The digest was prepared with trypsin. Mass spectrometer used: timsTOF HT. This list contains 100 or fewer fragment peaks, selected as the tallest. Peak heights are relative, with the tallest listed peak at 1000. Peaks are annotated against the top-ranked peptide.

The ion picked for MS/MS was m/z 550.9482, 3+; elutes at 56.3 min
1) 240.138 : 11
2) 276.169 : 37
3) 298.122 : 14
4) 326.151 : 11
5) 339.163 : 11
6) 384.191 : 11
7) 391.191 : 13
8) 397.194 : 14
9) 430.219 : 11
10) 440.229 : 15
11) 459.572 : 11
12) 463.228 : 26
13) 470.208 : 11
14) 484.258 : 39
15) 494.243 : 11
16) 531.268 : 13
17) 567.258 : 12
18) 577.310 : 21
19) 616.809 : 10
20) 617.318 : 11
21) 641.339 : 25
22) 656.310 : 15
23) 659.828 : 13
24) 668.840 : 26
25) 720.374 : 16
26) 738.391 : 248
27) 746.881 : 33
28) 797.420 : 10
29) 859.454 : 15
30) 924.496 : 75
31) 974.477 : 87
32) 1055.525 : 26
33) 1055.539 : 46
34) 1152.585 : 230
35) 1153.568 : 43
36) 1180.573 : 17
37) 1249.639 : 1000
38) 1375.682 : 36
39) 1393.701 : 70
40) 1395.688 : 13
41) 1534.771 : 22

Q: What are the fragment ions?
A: 276.169 = y(2) +TR; 391.191 = y(3) +D; 641.339 = y(5) +HL; 738.391 = y(6) +P; 924.496 = y(8) +SV; 1055.525 = y(9) +M; 1152.585 = y(10) +P; 1249.639 = y(11) +P; 668.840 = y(12) 2+ +S; 1393.701 = y(13) +G; 746.881 = y(14) 2+ +V; 1375.682 = b(14); 720.374 = y(6)-H2O; 616.809 = y(11)-NH3 2+; 659.828 = y(12)-H2O 2+; 240.138 = b(3)-H2O; 384.191 = b(5)-H2O; 463.228 = internal PHLD

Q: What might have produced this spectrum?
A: ASVGSPPMSVPHLDTR 0.99

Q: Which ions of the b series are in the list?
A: b14.

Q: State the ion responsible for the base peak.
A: The peak at m/z 1249.639 is y(11): the last 11 residues (PPMSVPHLDTR), charge 1+.